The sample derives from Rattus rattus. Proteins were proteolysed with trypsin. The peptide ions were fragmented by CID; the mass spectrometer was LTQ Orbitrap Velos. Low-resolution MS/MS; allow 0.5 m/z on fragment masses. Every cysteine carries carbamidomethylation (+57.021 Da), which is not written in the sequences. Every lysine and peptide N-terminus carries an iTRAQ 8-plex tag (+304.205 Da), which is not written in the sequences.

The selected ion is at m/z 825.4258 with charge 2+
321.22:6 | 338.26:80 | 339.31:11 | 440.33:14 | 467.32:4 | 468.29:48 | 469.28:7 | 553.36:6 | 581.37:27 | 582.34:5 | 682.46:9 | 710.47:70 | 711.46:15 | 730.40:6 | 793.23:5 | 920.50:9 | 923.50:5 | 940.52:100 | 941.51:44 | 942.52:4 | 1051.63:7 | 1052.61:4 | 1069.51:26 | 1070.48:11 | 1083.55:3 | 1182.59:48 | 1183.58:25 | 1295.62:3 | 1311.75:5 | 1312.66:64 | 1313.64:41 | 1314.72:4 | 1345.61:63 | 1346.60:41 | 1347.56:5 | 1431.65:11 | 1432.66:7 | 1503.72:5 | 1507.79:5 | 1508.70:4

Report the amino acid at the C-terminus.
That is arginine (R).

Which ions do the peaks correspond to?
y2-NH3 = 321.22; y2 = 338.26; a1 = 440.33; b1 = 468.29; b1 iso1 = 469.28; a2 = 553.36; b2 = 581.37; b2 iso1 = 582.34; a3 = 682.46; b3 = 710.47; b3 iso1 = 711.46; y5 = 730.40; b5 = 920.50; y7-NH3 = 923.50; y7 = 940.52; y7 iso1 = 941.51; y8-H2O = 1051.63; y8-H2O iso1 = 1052.61; y8 = 1069.51; y8 iso1 = 1070.48; b6 = 1083.55; y9 = 1182.59; y9 iso1 = 1183.58; b8-NH3 = 1295.62; b8 = 1312.66; b8 iso1 = 1313.64

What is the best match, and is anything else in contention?
YLEPLYNDYR (prob. 99%)

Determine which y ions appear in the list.
y2, y5, y7, y8 and y9.

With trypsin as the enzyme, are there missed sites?
Missed cleavages: none.

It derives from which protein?
Pre-mRNA-splicing factor 38B (Prpf38a, D3ZGL5, Rattus norvegicus), residues 119 to 128.

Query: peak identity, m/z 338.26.
m/z 338.26, ion y2, the last 2 residues (YR), charge 1+.